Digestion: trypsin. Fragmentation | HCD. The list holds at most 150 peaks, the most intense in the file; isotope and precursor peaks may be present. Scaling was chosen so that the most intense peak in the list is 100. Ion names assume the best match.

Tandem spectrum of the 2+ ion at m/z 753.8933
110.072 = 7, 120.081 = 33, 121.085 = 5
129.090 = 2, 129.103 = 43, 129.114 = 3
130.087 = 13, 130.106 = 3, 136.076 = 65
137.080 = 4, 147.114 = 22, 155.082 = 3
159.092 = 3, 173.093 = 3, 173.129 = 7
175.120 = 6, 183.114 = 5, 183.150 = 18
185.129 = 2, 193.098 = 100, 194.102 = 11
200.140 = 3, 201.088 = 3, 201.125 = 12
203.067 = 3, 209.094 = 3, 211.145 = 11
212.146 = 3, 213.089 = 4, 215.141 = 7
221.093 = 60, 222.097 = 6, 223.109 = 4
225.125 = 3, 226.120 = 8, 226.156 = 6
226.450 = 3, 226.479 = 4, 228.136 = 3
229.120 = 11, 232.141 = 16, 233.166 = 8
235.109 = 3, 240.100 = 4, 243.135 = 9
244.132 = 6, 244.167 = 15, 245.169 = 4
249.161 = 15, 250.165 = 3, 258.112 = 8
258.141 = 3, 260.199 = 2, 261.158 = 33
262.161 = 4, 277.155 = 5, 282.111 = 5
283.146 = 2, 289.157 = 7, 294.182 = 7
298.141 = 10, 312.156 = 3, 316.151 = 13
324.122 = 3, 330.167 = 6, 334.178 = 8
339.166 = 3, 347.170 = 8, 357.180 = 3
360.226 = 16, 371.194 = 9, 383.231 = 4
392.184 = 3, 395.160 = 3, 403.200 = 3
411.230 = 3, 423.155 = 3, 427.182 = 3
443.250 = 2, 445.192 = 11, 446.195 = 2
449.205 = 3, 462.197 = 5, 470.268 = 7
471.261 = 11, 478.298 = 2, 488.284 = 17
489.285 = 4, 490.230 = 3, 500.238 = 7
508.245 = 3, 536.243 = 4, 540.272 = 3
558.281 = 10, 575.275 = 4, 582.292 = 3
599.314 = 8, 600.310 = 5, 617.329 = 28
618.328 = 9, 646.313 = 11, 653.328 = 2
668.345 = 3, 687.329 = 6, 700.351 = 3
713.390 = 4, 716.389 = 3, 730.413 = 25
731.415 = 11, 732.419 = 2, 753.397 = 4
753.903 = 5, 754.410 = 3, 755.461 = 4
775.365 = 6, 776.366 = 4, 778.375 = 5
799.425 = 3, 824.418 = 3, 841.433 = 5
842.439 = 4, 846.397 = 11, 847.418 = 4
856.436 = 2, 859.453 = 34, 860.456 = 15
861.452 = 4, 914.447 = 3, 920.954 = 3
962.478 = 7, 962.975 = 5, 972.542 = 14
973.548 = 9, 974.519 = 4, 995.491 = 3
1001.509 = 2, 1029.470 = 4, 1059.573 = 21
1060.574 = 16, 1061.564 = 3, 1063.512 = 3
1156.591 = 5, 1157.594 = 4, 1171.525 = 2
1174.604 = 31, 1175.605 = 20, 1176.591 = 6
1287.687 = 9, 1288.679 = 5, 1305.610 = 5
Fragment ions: 120.081 imm. F, 121.085 imm. F iso1, 129.103 y1-H2O, 130.087 y1-NH3, 130.106 y1-H2O iso1, 147.114 y1, 316.151 y3-NH3, 339.166 b4-H2O, 357.180 b4, 575.275 b6, 841.433 b9-H2O, 842.439 b9-H2O iso1, 859.453 b9, 860.456 b9 iso1, 861.452 b9 iso2, 972.542 b10, 973.548 b10 iso1, 1059.573 b11, 1060.574 b11 iso1, 1156.591 b12-H2O, 1157.594 b12-H2O iso1, 1174.604 b12, 1175.605 b12 iso1
Proposed sequence: VAEGFAGKVISDEGK (good)
Molecular formula: C66H107N17O23; Matched intensity: 25%; Bonds covered: 7 of 14; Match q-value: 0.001; Neutral mass: 1505.772 Da; Order not fixed by the main ion series: V1-G4, F5-A6, G7-V9, E13-G14